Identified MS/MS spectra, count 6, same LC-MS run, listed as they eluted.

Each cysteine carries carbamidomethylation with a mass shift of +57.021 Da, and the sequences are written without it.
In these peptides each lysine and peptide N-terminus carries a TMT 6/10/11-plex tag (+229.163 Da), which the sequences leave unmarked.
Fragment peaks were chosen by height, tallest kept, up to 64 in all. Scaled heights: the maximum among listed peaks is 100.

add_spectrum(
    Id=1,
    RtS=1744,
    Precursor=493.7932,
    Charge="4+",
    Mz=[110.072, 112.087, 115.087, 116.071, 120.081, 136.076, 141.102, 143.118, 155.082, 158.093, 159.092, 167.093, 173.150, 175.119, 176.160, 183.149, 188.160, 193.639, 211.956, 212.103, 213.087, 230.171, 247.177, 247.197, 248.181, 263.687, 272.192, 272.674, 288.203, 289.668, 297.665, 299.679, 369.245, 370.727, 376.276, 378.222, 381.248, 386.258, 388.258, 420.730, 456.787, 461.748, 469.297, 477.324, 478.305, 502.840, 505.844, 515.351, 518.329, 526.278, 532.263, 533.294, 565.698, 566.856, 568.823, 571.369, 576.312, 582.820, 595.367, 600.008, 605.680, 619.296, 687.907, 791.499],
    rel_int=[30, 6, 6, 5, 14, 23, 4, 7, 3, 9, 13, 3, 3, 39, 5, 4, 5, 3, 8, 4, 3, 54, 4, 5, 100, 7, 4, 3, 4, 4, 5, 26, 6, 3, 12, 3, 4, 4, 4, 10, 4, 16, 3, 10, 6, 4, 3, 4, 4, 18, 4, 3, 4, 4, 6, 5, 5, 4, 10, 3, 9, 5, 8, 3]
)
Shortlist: {"RPDGQGPNIYLKR": "99%"}
Interpreted peaks: {"230.171": "intact tag", "175.119": "y1", "299.679": "b3^2", "136.076": "Y immonium", "526.278": "b8^2", "595.367": "y8^2", "420.730": "b6^2", "158.093": "y1-17", "687.907": "y10^2", "112.087": "R-17 immonium", "582.820": "b9^2", "566.856": "y7^2", "515.351": "y2-17", "518.329": "y6^2", "193.639": "b1^2", "791.499": "y4-17"}

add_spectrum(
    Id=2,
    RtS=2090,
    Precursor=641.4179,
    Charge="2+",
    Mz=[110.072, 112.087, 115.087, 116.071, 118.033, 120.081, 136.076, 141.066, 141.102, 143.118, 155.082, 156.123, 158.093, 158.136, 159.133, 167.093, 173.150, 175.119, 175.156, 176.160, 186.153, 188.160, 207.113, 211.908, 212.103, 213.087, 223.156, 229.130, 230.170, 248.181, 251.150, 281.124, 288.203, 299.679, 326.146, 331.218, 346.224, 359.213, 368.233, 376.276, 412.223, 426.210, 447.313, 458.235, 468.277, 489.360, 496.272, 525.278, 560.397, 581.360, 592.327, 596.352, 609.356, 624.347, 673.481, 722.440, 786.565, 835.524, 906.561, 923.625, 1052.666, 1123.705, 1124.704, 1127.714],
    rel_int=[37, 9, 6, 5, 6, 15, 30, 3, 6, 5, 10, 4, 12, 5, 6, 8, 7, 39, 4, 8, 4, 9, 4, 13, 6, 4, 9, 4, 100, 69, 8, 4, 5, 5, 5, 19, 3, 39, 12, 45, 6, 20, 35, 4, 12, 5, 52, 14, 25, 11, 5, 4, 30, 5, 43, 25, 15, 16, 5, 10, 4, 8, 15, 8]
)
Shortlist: {"EHILLAK": "99%"}
Interpreted peaks: {"230.170": "intact tag", "496.272": "b2", "376.276": "y1", "673.481": "y4", "359.213": "b1", "110.072": "H immonium", "447.313": "y2", "609.356": "b3", "560.397": "y3", "722.440": "b4", "331.218": "a1", "835.524": "b5", "786.565": "y5", "468.277": "a2", "581.360": "a3", "923.625": "y6", "223.156": "int HI-28", "251.150": "int HI", "906.561": "b6"}

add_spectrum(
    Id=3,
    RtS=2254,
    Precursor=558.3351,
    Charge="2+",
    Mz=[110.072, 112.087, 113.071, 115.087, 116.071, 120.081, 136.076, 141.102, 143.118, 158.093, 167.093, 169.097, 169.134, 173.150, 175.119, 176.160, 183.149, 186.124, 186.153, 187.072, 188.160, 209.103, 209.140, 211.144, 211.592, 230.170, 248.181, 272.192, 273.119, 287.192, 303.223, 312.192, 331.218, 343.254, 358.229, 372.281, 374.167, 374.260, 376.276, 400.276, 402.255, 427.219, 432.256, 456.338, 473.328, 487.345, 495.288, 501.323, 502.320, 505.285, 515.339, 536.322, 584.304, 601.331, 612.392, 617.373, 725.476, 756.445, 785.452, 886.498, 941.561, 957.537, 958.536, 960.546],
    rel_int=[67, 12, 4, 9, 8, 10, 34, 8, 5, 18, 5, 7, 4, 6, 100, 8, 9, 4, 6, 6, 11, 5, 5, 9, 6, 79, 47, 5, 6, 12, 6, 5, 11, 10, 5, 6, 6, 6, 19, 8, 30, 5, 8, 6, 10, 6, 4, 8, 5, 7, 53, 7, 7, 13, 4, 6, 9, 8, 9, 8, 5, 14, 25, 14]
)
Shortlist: {"TALPLTDR": "99%"}
Interpreted peaks: {"175.119": "y1", "230.170": "intact tag", "515.339": "b3", "402.255": "b2", "158.093": "y1-17", "601.331": "y5", "112.087": "R-17 immonium", "331.218": "b1", "725.476": "b5", "785.452": "y7", "584.304": "y5-17", "374.167": "y3-17", "273.119": "y2-17", "487.345": "a3", "374.260": "a2", "303.223": "a1", "427.219": "int PLTD", "312.192": "int PLT", "612.392": "b4"}

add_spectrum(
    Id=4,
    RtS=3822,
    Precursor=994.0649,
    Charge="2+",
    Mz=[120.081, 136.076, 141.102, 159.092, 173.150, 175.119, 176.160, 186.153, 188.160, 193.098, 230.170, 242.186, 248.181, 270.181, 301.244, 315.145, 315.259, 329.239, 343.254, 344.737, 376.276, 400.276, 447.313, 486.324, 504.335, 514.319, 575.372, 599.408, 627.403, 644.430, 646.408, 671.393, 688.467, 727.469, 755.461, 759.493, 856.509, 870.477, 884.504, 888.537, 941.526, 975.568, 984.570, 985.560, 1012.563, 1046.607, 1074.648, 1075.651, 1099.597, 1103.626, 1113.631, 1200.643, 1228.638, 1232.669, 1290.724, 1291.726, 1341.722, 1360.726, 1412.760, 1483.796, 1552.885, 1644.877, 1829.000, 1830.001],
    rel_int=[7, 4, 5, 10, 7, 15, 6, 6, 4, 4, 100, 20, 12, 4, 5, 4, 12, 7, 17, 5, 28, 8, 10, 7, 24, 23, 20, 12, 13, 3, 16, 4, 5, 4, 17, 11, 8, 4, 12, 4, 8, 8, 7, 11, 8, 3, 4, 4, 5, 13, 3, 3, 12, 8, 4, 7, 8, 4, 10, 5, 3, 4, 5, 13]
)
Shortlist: {"LGNLQEGASELAAGAK": "99%"}
Interpreted peaks: {"230.170": "intact tag", "376.276": "y1", "504.335": "y3", "514.319": "b3", "575.372": "y4", "755.461": "b5", "343.254": "b1", "646.408": "y5", "627.403": "b4", "1103.626": "y10", "599.408": "a4", "884.504": "b6", "315.259": "a1", "1228.638": "b10", "985.560": "precursor-17^2", "759.493": "y6", "447.313": "y2", "1412.760": "b12", "1232.669": "y11", "1012.563": "b8", "1341.722": "b11", "975.568": "y8", "941.526": "b7", "856.509": "a6", "400.276": "b2", "486.324": "a3", "984.570": "a8", "1483.796": "b13", "1099.597": "b9", "1644.877": "y15", "1360.726": "y12", "727.469": "a5", "888.537": "y7", "1200.643": "a10", "1046.607": "y9"}

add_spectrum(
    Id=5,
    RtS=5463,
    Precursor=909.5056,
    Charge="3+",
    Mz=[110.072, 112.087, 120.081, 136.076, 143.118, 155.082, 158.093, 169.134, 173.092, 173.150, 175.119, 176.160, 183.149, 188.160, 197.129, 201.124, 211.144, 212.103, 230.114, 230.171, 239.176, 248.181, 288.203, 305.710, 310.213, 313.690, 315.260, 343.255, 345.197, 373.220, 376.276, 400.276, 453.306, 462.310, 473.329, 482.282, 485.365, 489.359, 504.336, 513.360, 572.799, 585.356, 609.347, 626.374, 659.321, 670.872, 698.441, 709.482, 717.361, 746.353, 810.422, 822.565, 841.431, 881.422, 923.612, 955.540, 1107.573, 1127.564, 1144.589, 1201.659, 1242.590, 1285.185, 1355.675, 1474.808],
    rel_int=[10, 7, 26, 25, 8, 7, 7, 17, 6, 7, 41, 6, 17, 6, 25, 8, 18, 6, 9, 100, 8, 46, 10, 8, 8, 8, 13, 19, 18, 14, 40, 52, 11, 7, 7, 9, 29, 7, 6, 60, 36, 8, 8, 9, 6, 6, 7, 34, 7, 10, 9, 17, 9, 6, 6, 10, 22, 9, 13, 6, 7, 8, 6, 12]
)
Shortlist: {"LGIPVITATQMLDSMVSNPRPTR": "90%"}
Interpreted peaks: {"230.171": "intact tag", "513.360": "b3", "400.276": "b2", "175.119": "y1", "572.799": "y10^2", "709.482": "b5", "485.365": "a3", "197.129": "int PV", "1107.573": "y20^2", "343.255": "b1", "211.144": "int IP", "169.134": "int PV-28", "183.149": "int IP-28", "822.565": "b6", "373.220": "y3", "315.260": "a1", "1144.589": "y10", "230.114": "int TQ", "1127.564": "y10-17", "810.422": "y7-17", "626.374": "y5", "609.347": "y5-17", "313.690": "y5^2", "310.213": "int IPV", "158.093": "y1-17", "1242.590": "y11-17", "155.082": "int TA-18", "112.087": "R-17 immonium", "212.103": "int NP", "923.612": "b7", "173.092": "int TA", "1355.675": "y12-17"}

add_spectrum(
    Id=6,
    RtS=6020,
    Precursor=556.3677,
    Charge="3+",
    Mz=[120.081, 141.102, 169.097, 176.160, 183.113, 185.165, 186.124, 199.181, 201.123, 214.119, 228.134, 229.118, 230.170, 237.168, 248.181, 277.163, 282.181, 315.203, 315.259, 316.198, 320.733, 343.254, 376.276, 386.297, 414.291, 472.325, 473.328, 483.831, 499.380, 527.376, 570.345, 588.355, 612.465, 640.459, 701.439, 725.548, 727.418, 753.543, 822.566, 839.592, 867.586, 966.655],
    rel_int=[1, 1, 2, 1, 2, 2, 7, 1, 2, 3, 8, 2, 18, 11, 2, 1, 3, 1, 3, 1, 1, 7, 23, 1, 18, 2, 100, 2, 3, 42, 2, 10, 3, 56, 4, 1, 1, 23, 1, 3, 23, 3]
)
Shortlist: {"LALLLNVIDPK": "99%"}
Interpreted peaks: {"473.328": "y2", "640.459": "b4", "527.376": "b3", "376.276": "y1", "867.586": "b6", "753.543": "b5", "230.170": "intact tag", "414.291": "b2", "237.168": "y2^2", "588.355": "y3", "228.134": "int LN", "343.254": "b1", "186.124": "int NV-28", "701.439": "y4", "612.465": "a4", "499.380": "a3", "315.259": "a1", "839.592": "a6", "966.655": "b7", "214.119": "int NV", "201.123": "int ID-28", "570.345": "y3-18", "229.118": "int ID", "725.548": "a5", "386.297": "a2"}

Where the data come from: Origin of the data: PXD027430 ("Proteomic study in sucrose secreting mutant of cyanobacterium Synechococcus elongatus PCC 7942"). Sample organism: Synechococcus elongatus PCC 7942 = FACHB-805. Experimental condition: strain: PCC 7942. Protein digestion was performed with trypsin. Instrument for these spectra: Q Exactive HF.